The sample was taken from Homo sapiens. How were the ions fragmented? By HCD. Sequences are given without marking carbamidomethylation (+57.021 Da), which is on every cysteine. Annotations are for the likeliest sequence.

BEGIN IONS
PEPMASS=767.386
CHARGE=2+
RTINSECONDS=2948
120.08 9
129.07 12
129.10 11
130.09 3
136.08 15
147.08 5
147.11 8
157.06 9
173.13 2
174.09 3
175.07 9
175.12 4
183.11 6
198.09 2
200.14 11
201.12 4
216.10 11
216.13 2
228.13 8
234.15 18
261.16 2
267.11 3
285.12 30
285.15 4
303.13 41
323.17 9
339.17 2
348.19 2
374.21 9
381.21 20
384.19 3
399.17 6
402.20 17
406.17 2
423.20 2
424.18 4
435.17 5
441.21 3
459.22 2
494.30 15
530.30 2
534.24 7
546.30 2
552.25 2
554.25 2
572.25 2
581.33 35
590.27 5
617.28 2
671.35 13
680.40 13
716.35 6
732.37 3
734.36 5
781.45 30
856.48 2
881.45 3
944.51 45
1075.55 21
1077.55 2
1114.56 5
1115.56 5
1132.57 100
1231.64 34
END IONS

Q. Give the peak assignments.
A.
- y1 +K, 147.11
- y2 +S, 234.15
- y3 +F, 381.21
- y4 +L, 494.30
- y5 +S, 581.33
- y6 +V, 680.40
- y7 +T, 781.45
- y8 +Y, 944.51
- y9 +M, 1075.55
- y10 +G, 1132.57
- y11 +V, 1231.64
- b2 +SS, 175.07
- b3 +Q, 303.13
- b4 +V, 402.20
- b5 +G, 459.22
- b6 +M, 590.27
- y1-H2O, 129.10
- y1-NH3, 130.09
- y2-H2O, 216.13
- y10-H2O, 1114.56
- y12-H2O 2+, 671.35
- b2-H2O, 157.06
- b3-H2O, 285.12
- b4-H2O, 384.19
- b5-H2O, 441.21
- b6-H2O, 572.25
- a2, 147.08
- a4, 374.21
- internal TV-CO, 173.13
- internal TV-H2O, 183.11
- internal SQ-H2O, 198.09
- internal QV-CO, 200.14
- internal TV, 201.12
- internal SQ, 216.10
- internal QV, 228.13
- internal LF, 261.16
- internal QVG, 285.15
- internal SLF, 348.19
- imm. F, 120.08
- imm. Y, 136.08
- y10-H2O isotope, 1115.56

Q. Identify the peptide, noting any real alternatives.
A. SSQVGMYTVSLFSK
Certainty: 99%

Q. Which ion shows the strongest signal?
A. m/z 1132.57 is due to y10, that is, the last 10 residues (GMYTVSLFSK), charge 1+.

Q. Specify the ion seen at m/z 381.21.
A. m/z: 381.21 | Ion: y3 | Description: the last 3 residues (FSK), charge 1+

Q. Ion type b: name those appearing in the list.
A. b2, b3, b4, b5 and b6.

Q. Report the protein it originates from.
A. Cytoplasmic tyrosine-protein kinase BMX (BMX, P51813), residues 324 to 337.